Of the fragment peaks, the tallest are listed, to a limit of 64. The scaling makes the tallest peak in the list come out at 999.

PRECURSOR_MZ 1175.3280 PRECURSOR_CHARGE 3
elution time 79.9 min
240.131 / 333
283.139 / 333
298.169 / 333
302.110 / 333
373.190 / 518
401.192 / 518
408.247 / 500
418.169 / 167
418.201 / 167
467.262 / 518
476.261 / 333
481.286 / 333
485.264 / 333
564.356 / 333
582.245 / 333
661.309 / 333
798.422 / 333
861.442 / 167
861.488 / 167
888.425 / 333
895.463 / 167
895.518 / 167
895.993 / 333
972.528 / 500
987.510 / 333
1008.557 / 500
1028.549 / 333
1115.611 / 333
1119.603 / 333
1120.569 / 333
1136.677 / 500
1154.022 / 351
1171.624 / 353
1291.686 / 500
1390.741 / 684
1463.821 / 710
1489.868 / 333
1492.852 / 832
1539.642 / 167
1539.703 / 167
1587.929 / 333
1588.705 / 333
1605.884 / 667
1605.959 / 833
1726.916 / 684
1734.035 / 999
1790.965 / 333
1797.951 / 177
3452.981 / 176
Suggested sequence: IGGIGTVPVGRVETGVLKPGM[Oxidation]VVTFAPANLTTEVK (0.60)
Measured neutral mass: 3522.962 Da
Interpreted peaks: {"283.139": "internal PAN", "481.286": "b6-H2O", "972.528": "y9", "1291.686": "y12", "1390.741": "y13", "1463.821": "y28²⁺", "1492.852": "b16", "1587.929": "b17-H2O", "1605.959": "b17", "1734.035": "b18", "1790.965": "y17"}

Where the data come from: Sample organism: Cyprinus carpio. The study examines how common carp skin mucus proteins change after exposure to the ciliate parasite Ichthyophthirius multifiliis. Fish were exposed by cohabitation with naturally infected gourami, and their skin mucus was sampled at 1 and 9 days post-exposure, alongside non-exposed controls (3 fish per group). The sample: material: skin mucus; treatment: non-exposed control; group: non-exposed control. The peptides result from digestion with trypsin. MS used: TripleTOF 5600.